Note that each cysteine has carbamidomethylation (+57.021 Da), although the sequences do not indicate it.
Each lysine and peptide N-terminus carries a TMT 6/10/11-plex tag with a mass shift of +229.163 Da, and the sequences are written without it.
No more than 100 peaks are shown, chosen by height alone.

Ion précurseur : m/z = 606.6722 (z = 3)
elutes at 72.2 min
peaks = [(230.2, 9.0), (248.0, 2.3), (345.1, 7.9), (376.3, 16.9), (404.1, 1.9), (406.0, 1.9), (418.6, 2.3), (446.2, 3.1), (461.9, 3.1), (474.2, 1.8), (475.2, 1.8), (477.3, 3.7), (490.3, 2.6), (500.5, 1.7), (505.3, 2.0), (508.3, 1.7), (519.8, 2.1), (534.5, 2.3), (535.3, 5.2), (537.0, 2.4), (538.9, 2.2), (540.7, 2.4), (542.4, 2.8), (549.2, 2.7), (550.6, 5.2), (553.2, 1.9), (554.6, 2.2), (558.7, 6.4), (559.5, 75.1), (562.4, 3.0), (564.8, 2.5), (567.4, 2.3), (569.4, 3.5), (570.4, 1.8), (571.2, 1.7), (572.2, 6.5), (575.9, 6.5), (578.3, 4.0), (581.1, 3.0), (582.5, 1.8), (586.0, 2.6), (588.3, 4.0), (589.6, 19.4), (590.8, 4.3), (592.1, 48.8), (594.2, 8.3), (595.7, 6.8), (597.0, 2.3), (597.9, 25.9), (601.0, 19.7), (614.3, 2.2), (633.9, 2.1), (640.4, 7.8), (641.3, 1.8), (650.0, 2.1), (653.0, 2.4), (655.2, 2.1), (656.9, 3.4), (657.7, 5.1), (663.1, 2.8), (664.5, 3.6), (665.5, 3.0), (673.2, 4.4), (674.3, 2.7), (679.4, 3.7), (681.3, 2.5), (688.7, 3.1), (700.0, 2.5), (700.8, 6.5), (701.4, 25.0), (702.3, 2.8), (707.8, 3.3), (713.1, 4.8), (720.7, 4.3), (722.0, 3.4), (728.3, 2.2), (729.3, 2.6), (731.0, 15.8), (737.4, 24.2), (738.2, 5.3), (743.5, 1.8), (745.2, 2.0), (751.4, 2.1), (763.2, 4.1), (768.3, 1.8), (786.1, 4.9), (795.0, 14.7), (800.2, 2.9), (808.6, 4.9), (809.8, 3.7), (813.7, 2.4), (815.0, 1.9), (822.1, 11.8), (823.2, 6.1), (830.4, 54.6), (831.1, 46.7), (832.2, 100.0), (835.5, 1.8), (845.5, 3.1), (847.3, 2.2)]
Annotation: nothing assigned
Rank 1: no reliable match
Measured neutral mass: 1816.995 Da

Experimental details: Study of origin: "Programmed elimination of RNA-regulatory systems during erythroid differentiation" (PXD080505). Organisms in this study: Homo sapiens and Mus musculus. Sorted reticulocytes lysed in urea, reduced/alkylated, chloroform-methanol precipitated, Trypsin/LysC digested, TMT labeled, pooled, basic pH reversed-phase fractionated (12 fractions), nanoLC on Accucore C18, Orbitrap Lumos/Ascend with FAIMS in SPS-MS3 mode. Experimental condition: material: sorted blood reticulocytes; method: TMT multiplexed, SPS-MS3 with FAIMS; fraction: BPRP fraction 11. For digestion, trypsin was used. The fragmentation method was CID. Expect fragment mass errors of up to 0.5 m/z.